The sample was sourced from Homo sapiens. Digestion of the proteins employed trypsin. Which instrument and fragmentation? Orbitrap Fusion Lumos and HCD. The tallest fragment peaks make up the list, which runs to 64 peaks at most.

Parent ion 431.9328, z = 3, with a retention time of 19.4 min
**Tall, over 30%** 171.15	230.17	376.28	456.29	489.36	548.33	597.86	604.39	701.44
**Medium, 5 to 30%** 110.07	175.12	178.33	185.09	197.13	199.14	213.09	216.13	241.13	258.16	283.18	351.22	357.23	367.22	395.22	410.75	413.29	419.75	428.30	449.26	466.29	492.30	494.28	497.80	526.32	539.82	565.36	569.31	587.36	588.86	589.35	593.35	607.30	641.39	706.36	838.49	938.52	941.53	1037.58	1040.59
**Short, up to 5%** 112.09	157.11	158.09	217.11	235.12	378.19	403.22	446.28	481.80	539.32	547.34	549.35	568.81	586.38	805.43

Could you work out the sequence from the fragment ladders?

From precursor m/z 431.9328 and charge 3+, the neutral mass comes to 1292.777 Da.

In the y series, reading runs from the C-terminus and begins at water plus a proton (19.018):
y1 376.28: +357.26 = K(+229.16)
y2 489.36: +113.08 = L/I
y3 604.39: +115.03 = D
y4 701.44: +97.05 = P
y5 838.49: +137.05 = H
Last y ion to MH+: 455.29 = a stretch of undetermined residues

b series, reading in from the N-terminus, initial value a proton (1.007):
b2 199.14: +198.13 = a mass that would fit V + V
b4 456.29: +257.15 = possibly R + T
b5 593.35: +137.06 = H
b7 805.43: +212.08 = possibly D + P
From the last b ion to the whole peptide (MH+, less water): 470.34 = possibly K(+229.16) + L/I

Putting the steps together: {198.13}{257.15}HPDLK[TMT6plex]. This is not a full sequence. Any L could be I.

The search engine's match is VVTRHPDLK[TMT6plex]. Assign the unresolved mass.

The gap of 198.13 is VV, calculated 198.137.
The gap of 257.15 is TR, calculated 257.149.
Peptide mass: 1292.777 Da (calculated).

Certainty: confident
Assigned peaks:
m/z 110.07: immonium H
m/z 112.09: immonium R-NH3
m/z 171.15: a2
m/z 185.09: internal PD-CO
m/z 199.14: b2
m/z 213.09: internal PD
m/z 230.17: tag ion
m/z 235.12: internal HP
m/z 258.16: internal TR
m/z 351.22: y4++
m/z 357.23: internal VTR
m/z 376.28: y1
m/z 395.22: internal TRH
m/z 403.22: b7++
m/z 410.75: y5-H2O++
m/z 419.75: y5++
m/z 428.30: a4
m/z 456.29: b4
m/z 489.36: y2
m/z 494.28: internal VTRH
m/z 497.80: y6++
m/z 539.32: y7-H2O++
m/z 539.82: y7-NH3++
m/z 548.33: y7++
m/z 565.36: a5
m/z 586.38: y3-H2O
m/z 587.36: y3-NH3
m/z 588.86: y8-H2O++
m/z 589.35: y8-NH3++
m/z 593.35: b5
m/z 597.86: y8++
m/z 604.39: y3
m/z 701.44: y4
m/z 805.43: b7
m/z 838.49: y5